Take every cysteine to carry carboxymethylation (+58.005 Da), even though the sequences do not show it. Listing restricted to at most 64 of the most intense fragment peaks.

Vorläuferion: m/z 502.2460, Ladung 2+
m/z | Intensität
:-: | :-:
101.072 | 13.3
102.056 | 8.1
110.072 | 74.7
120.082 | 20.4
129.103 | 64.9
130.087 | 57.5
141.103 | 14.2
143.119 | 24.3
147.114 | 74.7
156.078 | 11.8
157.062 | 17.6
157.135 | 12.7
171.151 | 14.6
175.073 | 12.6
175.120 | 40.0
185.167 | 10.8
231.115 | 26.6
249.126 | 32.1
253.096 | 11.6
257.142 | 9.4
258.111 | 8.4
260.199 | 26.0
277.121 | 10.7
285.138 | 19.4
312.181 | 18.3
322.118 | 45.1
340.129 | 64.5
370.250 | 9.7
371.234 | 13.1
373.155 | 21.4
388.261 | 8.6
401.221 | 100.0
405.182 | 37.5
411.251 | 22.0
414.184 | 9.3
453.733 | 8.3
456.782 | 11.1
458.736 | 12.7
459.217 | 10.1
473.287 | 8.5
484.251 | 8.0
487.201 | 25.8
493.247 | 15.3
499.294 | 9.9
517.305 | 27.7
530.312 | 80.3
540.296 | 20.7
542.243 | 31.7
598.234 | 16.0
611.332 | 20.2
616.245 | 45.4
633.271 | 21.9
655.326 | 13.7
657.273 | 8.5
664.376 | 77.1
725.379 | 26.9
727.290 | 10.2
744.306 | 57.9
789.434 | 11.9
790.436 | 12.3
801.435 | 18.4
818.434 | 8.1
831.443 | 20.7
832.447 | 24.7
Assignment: SDHFEQIK [99%]
Mods: none; Formula: C44H66N12O15; Calculated monoisotopic mass: 1002.4771 Da; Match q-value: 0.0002
Identified fragments: 101.072 imm Q, 102.056 imm E, 110.072 imm H, 120.082 imm F, 129.103 y1-H2O, 130.087 y1-NH3, 147.114 y1, 175.073 a2, 249.126 int(FE-CO), 253.096 int(DH), 257.142 int(HF-CO), 258.111 int(EQ), 260.199 y2, 277.121 int(FE), 285.138 int(HF), 322.118 b3-H2O, 340.129 b3, 370.250 y3-H2O, 371.234 y3-NH3, 388.261 y3, 401.221 y6^2, 405.182 int(FEQ), 414.184 int(HFE), 458.736 y7^2, 487.201 b4, 493.247 parent-H2O^2, 499.294 y4-H2O, 517.305 y4, 542.243 int(HFEQ), 598.234 b5-H2O, 616.245 b5, 664.376 y5, 744.306 b6, 801.435 y6

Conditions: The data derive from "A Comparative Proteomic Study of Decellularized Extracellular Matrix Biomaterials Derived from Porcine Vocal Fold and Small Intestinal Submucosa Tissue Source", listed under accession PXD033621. Biological source: Sus scrofa. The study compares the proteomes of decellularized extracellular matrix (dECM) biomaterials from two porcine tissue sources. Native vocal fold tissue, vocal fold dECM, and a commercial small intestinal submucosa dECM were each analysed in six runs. Recorded for this sample: material: small intestinal submucosa; treatment: decellularized (commercial). enzyme=trypsin. MS used: Orbitrap Fusion.